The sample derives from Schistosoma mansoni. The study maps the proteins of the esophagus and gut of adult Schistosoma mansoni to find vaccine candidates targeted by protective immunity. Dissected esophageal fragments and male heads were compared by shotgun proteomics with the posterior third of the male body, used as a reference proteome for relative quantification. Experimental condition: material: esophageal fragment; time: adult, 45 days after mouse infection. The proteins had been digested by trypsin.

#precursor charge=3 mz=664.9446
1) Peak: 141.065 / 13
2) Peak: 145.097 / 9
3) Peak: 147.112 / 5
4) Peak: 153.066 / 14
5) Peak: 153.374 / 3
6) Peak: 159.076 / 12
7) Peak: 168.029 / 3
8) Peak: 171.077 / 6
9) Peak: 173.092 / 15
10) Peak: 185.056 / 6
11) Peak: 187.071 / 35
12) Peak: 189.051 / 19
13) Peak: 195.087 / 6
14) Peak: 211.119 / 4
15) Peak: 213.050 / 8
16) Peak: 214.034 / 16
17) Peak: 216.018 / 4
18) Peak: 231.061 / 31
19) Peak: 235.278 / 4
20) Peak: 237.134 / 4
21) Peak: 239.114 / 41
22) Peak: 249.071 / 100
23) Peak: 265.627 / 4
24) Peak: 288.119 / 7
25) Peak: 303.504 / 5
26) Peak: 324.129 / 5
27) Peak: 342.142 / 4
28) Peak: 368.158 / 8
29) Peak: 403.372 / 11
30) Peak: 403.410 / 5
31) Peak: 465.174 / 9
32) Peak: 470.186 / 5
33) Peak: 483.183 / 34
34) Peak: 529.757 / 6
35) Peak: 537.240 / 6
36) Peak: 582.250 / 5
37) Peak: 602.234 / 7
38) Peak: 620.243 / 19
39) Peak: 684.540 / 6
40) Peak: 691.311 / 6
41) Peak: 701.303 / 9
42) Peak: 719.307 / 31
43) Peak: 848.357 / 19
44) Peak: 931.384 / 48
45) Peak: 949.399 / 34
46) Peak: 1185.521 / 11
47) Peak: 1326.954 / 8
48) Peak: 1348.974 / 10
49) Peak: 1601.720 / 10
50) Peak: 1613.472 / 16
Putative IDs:
1) HTEDHVETHVENGSTADD: confident, 99%
Molecular formula: C79H117N25O36
Intensity explained: 69%
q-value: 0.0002
Neutral mass: 1991.812 Da
Order not shown by the fragments: H1-T2, H9-V10, E11-A16
Peak identities: 249.071 = y(2), 931.384 = b(8)-H2O, 239.114 = b(2), 187.071 = int. AD, 949.399 = b(8), 483.183 = b(4), 231.061 = y(2)-H2O, 719.307 = b(6), 620.243 = b(5), 848.357 = b(7), 173.092 = int. TA, 159.076 = int. AD-CO, 1185.521 = b(10), 145.097 = int. TA-CO, 465.174 = b(4)-H2O, 701.303 = b(6)-H2O, 368.158 = b(3), 288.119 = int. TAD, 602.234 = b(5)-H2O, 691.311 = a(6), 211.119 = a(2), 237.134 = int. HV